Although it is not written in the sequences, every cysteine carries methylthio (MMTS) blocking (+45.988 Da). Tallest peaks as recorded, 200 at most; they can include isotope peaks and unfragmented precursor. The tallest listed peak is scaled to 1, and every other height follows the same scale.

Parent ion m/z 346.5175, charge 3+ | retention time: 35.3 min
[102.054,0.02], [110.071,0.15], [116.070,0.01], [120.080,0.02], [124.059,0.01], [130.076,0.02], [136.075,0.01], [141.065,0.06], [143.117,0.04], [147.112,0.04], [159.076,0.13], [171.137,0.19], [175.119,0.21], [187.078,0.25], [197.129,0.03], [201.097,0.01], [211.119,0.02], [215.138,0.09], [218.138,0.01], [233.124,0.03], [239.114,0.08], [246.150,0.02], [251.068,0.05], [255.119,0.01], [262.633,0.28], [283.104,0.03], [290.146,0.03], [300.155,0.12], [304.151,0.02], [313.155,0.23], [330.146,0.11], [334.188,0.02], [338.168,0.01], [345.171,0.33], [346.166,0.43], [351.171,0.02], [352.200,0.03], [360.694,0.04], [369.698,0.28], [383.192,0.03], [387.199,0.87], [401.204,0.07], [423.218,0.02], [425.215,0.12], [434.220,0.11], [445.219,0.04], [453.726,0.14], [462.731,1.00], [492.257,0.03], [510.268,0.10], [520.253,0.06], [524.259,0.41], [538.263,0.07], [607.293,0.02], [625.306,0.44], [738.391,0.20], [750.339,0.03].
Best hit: IGELTHPDR
How sure: confident
Modified residues: none | Backbone bonds with an ion: 8 of 8 | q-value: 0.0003 | Precursor neutral mass: 1036.531 Da | Order taken from the database: none
Interpreted peaks: 102.054 imm E, 110.071 imm H, 143.117 a2, 175.119 y1, 197.129 internal LT-H2O, 211.119 internal TH-CO, 215.138 internal LT, 239.114 internal TH, 262.633 y4²⁺, 290.146 y2, 300.155 b3, 304.151 y5-H2O²⁺, 313.155 y5²⁺, 334.188 internal LTH-H2O, 352.200 internal LTH, 360.694 y6-H2O²⁺, 369.698 y6²⁺, 387.199 y3, 401.204 internal GELT, 425.215 y7-H2O²⁺, 434.220 y7²⁺, 453.726 y8-H2O²⁺, 462.731 y8²⁺, 524.259 y4, 607.293 y5-H2O, 625.306 y5, 738.391 y6

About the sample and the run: The sample under study is from Heligmosomoides polygyrus bakeri. Conditions of this sample: material: excretory-secretory products; time: L4 stage (6 days post infection). Cleaved with trypsin. Instrument | LTQ Orbitrap Elite.